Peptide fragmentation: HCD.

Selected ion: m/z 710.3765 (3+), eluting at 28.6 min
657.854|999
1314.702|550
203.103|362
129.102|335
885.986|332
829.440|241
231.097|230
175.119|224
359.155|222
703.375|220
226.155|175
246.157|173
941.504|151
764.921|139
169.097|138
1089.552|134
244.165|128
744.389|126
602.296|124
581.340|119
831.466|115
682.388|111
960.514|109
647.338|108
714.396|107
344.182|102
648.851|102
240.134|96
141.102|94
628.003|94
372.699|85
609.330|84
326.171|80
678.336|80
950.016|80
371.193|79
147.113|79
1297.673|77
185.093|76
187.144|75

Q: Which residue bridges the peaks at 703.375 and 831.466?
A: For a gap of 128.091, the match is lysine (K), with residue mass 128.095.

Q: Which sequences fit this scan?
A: {"TEQLETIPKEEKAEKEAR": 0.99}

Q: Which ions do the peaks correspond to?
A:
| m/z | ion |
|---|---|
| 175.119 | y1 |
| 203.103 | a2 |
| 226.155 | int. PK |
| 231.097 | b2 |
| 246.157 | y2 |
| 326.171 | int. LET-H2O |
| 344.182 | int. LET |
| 359.155 | b3 |
| 371.193 | int. EQL |
| 609.330 | y10 2+ |
| 648.851 | y11-H2O 2+ |
| 657.854 | y11 2+ |
| 703.375 | y6 |
| 714.396 | y12 2+ |
| 764.921 | y13 2+ |
| 829.440 | y14 2+ |
| 831.466 | y7 |
| 885.986 | y15 2+ |
| 941.504 | y16-NH3 2+ |
| 950.016 | y16 2+ |
| 960.514 | y8 |
| 1089.552 | y9 |
| 1297.673 | y11-NH3 |
| 1314.702 | y11 |

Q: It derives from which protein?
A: Microtubule-associated protein 2 (MAP2, P11137), residues 1401 to 1418.

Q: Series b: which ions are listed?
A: b2 and b3.